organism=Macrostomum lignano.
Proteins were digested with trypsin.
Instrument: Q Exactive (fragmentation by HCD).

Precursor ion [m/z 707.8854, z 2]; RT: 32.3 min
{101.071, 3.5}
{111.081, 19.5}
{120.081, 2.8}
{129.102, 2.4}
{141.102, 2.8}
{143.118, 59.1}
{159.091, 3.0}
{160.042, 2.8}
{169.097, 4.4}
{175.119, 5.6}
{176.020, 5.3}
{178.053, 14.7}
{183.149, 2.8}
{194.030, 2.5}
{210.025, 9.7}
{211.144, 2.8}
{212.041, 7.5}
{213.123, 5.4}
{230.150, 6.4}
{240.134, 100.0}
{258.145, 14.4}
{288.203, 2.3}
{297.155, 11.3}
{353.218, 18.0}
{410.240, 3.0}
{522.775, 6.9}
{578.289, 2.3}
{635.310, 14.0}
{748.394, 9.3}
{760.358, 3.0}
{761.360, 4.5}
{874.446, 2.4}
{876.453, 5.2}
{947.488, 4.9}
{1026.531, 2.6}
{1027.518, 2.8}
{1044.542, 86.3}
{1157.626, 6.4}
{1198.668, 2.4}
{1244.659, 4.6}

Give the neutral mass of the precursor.
From (m/z − 1.00728) × 2 we get 1413.756 Da.

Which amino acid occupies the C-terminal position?
Arginine, written R.

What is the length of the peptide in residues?
Length: 14 residues.

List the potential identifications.
[+57.0215]-ISIPAQLGSSSAAR (0.85); anything else (0.15)

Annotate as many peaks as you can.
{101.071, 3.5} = Q immonium
{111.081, 19.5} = none
{120.081, 2.8} = none
{129.102, 2.4} = none
{141.102, 2.8} = PA-CO internal
{143.118, 59.1} = a(1)
{159.091, 3.0} = none
{160.042, 2.8} = none
{169.097, 4.4} = PA internal
{175.119, 5.6} = y(1)
{176.020, 5.3} = none
{178.053, 14.7} = none
{183.149, 2.8} = IP-CO internal
{194.030, 2.5} = none
{210.025, 9.7} = none
{211.144, 2.8} = IP internal
{212.041, 7.5} = none
{213.123, 5.4} = none
{230.150, 6.4} = a(2)
{240.134, 100.0} = b(2)-H2O
{258.145, 14.4} = b(2)
{288.203, 2.3} = none
{297.155, 11.3} = PAQ internal
{353.218, 18.0} = b(3)-H2O
{410.240, 3.0} = IPAQ internal
{522.775, 6.9} = y(11)++
{578.289, 2.3} = y(6)
{635.310, 14.0} = y(7)
{748.394, 9.3} = y(8)
{760.358, 3.0} = none
{761.360, 4.5} = none
{874.446, 2.4} = none
{876.453, 5.2} = y(9)
{947.488, 4.9} = y(10)
{1026.531, 2.6} = y(11)-H2O
{1027.518, 2.8} = y(11)-NH3
{1044.542, 86.3} = y(11)
{1157.626, 6.4} = y(12)
{1198.668, 2.4} = none
{1244.659, 4.6} = y(13)

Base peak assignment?
Ion: b(2)-H2O. m/z: 240.134. Corresponds to the first 2 residues (IS), charge 1+ after loss of water.

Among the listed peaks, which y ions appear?
y1, y6, y7, y8, y9, y10, y11, y12 and y13.